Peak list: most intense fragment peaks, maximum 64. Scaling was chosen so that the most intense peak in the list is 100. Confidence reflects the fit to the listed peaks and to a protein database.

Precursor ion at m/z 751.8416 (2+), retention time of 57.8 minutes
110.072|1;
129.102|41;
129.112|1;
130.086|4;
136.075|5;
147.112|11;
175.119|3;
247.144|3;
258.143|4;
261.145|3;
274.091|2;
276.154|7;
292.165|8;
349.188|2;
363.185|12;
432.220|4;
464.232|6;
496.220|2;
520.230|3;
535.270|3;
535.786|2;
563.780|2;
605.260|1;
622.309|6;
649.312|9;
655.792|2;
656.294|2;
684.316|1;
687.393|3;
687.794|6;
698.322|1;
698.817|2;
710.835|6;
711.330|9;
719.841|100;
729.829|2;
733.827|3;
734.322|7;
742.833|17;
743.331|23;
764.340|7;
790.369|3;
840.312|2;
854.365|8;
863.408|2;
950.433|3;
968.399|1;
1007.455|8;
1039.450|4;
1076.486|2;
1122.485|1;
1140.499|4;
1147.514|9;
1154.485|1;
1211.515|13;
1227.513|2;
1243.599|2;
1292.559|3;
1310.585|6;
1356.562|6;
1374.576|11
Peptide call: KYGM(ox)GSVDNATSEK (prob. 99%)
Calculated monoisotopic mass: 1501.6719 Da
Precursor error: -2.1 ppm
Cleavages seen: 13 of 13
Measured neutral mass: 1501.669 Da
Stretches of unproven order: none
Ion assignments:
| m/z | ion |
|---|---|
| 129.102 | y1-H2O |
| 130.086 | y1-NH3 |
| 136.075 | immonium Y |
| 147.112 | y1 |
| 258.143 | y2-H2O |
| 276.154 | y2 |
| 292.165 | b2 |
| 349.188 | b3 |
| 363.185 | y3 |
| 432.220 | b4-CH4SO |
| 464.232 | y4 |
| 496.220 | b4 |
| 520.230 | b10++ |
| 535.270 | y5 |
| 605.260 | b12-H2O++ |
| 649.312 | y6 |
| 655.792 | y13-CH4SO++ |
| 656.294 | y13-CH4SO++ isotope |
| 687.794 | y13++ |
| 719.841 | precursor-CH4SO++ |
| 742.833 | precursor-H2O++ |
| 743.331 | precursor-NH3++ |
| 764.340 | y7 |
| 790.369 | b8-CH4SO |
| 854.365 | b8 |
| 863.408 | y8 |
| 950.433 | y9 |
| 968.399 | b9 |
| 1007.455 | y10 |
| 1039.450 | b10 |
| 1122.485 | b11-H2O |
| 1140.499 | b11 |
| 1147.514 | y12-CH4SO |
| 1154.485 | y11 |
| 1211.515 | y12 |
| 1227.513 | b12 |
| 1310.585 | y13-CH4SO |
| 1356.562 | b13 |
| 1374.576 | y13 |

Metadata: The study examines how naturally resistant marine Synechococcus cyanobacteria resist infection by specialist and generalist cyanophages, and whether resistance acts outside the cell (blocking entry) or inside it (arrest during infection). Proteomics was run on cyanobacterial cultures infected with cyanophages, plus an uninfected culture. Recorded for this sample: organism: Synechococcus; treatment: cyanophage infection. The protein sample was treated with trypsin for digestion. The mass spectrometer used was Q Exactive, with HCD as the fragmentation method.